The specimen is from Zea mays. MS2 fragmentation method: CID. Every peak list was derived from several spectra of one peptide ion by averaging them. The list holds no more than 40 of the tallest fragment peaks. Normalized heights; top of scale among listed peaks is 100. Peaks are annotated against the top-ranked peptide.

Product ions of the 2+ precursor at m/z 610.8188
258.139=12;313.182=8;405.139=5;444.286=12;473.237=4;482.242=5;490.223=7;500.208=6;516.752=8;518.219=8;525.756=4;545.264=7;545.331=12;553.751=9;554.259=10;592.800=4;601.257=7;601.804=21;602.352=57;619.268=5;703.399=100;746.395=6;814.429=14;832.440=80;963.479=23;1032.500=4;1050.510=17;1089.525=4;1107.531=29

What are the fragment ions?
ion	m/z
y_4	444.286
y_5 +T	545.331
y_6 +G	602.352
y_7 +T	703.399
y_8 +E	832.440
y_9 +M	963.479
y_9++	482.242
y_10 +S	1050.510
y_10++	525.756
y_11 +G	1107.531
b_3 +LGS	258.139
b_5 +ME	518.219
b_6 +T	619.268
y_8-H2O	814.429
y_9-H2O++	473.237
y_10-H2O	1032.500
y_10-H2O++	516.752
y_11-H2O	1089.525
y_11-H2O++	545.264
b_5-H2O	500.208
b_6-H2O	601.257
a_5	490.223
prec-H2O++	601.804
internal GSME	405.139

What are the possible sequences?
LGSMETGTGLVR
Confidence: 99%
Alternative assignments: n/a

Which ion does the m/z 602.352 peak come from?
m/z 602.352 is identified as y_6, representing the last 6 residues (GTGLVR), charge 1+.

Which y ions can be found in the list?
y4, y5, y6, y7, y8, y9, y10 and y11.